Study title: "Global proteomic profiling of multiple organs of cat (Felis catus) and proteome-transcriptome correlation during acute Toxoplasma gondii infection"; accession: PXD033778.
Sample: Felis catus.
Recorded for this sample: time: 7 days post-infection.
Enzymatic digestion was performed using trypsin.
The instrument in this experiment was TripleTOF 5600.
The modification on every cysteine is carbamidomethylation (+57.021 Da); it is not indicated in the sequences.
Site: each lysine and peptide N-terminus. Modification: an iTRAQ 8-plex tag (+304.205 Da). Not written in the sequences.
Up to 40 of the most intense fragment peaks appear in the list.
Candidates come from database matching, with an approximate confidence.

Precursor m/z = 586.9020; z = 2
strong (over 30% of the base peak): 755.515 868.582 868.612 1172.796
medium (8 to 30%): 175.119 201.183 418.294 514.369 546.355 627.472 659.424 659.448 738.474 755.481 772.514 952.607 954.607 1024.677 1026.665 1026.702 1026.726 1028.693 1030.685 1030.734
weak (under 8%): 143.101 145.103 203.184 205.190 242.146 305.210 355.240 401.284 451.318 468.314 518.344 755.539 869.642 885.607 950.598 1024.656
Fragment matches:
- y1, 175.119
- whole tag, 305.210
- y3, 401.284
- b1, 418.294
- int QLLL, 468.314
- y4, 514.369
- b2, 546.355
- b3, 659.448
- y6-NH3, 738.474
- y6, 755.515
- b4, 772.514
- b5-NH3, 868.582
- b5, 885.607
- parent, 1172.796
Hits:
#1 LQLLLLR, probability 0.90
#2 LQLLILR, probability 0.05
#3 IQILLLR, probability 0.05
Mass alone cannot separate the I and L versions.
Modifications: only the fixed ones | Elemental formula: C48[13C]7H101N14[15N]O12 | Share of listed intensity explained: 56% | Cleavages seen: 6 of 6 | Residues whose order the peaks leave open: none